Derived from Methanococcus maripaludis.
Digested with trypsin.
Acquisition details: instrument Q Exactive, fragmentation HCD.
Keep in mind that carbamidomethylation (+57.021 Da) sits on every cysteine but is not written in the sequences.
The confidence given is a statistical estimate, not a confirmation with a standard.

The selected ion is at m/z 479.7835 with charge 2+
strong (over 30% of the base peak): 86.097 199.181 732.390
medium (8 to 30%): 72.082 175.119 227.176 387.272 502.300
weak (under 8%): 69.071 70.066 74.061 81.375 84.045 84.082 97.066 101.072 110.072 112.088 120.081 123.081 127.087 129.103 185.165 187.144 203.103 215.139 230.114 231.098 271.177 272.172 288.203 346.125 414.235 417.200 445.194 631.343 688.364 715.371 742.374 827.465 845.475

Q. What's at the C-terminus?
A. Arginine, written R.

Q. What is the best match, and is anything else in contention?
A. IITEDVIR [99%]

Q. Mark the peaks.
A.
mz,ion
72.082,imm V
74.061,imm T
84.045,imm E-H2O
86.097,imm L/I
112.088,imm R-NH3
175.119,y(1)
187.144,int IT-CO
199.181,a(2)
203.103,int TE-CO
215.139,int IT
227.176,b(2)
231.098,int TE
271.177,y(2)-NH3
288.203,y(2)
346.125,int TED
387.272,y(3)
414.235,y(7)-H2O++
445.194,int TEDV
502.300,y(4)
631.343,y(5)
715.371,y(6)-NH3
732.390,y(6)
827.465,y(7)-H2O
845.475,y(7)

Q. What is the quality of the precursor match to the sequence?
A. Calculation gives m/z 479.7820, hence an error of +3.1 ppm.

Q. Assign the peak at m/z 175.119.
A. m/z 175.119 is y(1): the last residue (R), charge 1+.

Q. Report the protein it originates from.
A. Carbonic anhydrase (mtcA1, Q877C7), residues 45 to 52; it is shared, with other genes numbering 5.

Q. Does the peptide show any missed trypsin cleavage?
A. No.